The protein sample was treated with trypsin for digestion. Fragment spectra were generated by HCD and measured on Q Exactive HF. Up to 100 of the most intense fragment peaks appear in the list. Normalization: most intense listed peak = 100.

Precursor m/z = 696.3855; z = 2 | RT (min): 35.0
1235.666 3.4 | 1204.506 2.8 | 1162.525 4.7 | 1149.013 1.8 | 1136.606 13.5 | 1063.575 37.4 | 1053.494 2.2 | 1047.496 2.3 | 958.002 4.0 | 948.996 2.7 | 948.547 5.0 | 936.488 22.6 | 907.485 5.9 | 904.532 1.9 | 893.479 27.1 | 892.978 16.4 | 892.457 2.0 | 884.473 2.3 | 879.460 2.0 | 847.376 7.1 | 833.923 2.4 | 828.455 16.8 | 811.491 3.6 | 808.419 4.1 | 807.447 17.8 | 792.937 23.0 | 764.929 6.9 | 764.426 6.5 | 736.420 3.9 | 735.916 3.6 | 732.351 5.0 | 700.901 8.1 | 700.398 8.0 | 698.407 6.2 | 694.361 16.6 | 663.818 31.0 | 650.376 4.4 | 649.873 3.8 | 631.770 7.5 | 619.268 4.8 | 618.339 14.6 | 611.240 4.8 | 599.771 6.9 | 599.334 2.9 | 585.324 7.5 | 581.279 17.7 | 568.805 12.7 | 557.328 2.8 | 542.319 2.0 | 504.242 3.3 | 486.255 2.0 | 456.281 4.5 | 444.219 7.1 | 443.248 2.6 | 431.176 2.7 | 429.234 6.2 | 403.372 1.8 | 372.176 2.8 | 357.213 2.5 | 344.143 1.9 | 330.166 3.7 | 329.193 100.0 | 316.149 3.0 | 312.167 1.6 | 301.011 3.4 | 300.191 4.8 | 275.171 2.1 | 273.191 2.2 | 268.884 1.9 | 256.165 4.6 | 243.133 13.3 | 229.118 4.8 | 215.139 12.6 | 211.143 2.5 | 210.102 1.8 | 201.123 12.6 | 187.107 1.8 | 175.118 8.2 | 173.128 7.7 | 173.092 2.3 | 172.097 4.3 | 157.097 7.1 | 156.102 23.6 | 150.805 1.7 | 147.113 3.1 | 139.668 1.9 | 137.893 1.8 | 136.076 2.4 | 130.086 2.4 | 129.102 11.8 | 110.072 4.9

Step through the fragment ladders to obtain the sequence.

Precursor neutral mass is 1390.756 Da (m/z 696.3855, charge state 2+).

y ladder, read from the C-terminal end, beginning with water plus a proton (19.018):
y1 175.118: +156.100 = R
y3 329.193: +154.075 = a gap consistent with G + P
y4 444.219: +115.026 = D
y5 581.279: +137.060 = H
y6 694.361: +113.082 = L/I
y7 807.447: +113.086 = L/I
y8 936.488: +129.041 = E
y 1136.606: +200.118 = a gap consistent with L/I + S, or T + V
y 1235.666: +99.060 = V
Beyond the last y ion, up to the whole peptide (MH+): 156.10 = a gap consistent with R, or G + V

Beginning at a proton (1.007), read the b ions from the N-terminus:
b 157.097: +156.090 = a gap consistent with R, or G + V
b 256.165: +99.068 = V
b 456.281: +200.116 = a gap consistent with L/I + S, or T + V
b 585.324: +129.043 = E
b 698.407: +113.083 = L/I
b 811.491: +113.084 = L/I
b 948.547: +137.056 = H
b 1063.575: +115.028 = D
Remainder from the last b ion to MH+ minus water: 310.18 = an unresolved gap

From these steps alone: [156.090 Da]V[200.116 Da]ELLHD[154.075 Da]R. Mass does not tell L from I, so L stands for either.

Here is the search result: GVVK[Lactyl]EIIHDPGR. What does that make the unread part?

156.090 Da is GV, whose residues add up to 156.090.
200.116 Da is K[Lactyl], whose residues add up to 200.116.
154.075 Da is PG, whose residues add up to 154.074.
Whole peptide: calculated 1390.757 Da, measured 1390.756.

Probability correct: 90%
Peaks accounted for: 110.072: imm. H, 129.102: a2+, 157.097: b2+, 175.118: y1+, 215.139: int(EI-CO), 243.133: int(EI), 256.165: b3+, 300.191: int(VK[Lactyl]), 312.167: y3-NH3+, 329.193: y3+, 330.166: int(K[Lactyl]E), 429.234: int(VK[Lactyl]E), 443.248: int(K[Lactyl]EI), 444.219: y4+, 456.281: b4+, 542.319: int(VK[Lactyl]EI), 557.328: a5+, 568.805: y9++, 581.279: y5+, 585.324: b5+, 618.339: y10++, 694.361: y6+, 698.407: b6+, 807.447: y7+, 811.491: b7+, 936.488: y8+, 948.547: b8+, 1063.575: b9+, 1136.606: y9+, 1235.666: y10+